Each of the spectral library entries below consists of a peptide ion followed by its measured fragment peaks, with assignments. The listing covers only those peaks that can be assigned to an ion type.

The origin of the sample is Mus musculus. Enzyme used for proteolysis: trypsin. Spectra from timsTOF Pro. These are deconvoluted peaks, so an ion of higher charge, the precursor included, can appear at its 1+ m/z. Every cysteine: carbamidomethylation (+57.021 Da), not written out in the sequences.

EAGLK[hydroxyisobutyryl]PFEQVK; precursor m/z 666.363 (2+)
- 343.200 | 19 = a4
- 353.182 | 20 = b4-H2O
- 371.188 | 14 = b4
- 503.288 | 16 = y4
- 537.818 | 30 = y8++
- 557.323 | 41 = y9-H2O++
- 567.316 | 146 = b5-H2O
- 585.324 | 204 = b5
- 601.846 | 24 = y10++
- 747.404 | 768 = y6
- 961.537 | 24 = y7
- 1131.643 | 87 = y9
- 1331.721 | 999 = prec
Estimated confidence: probable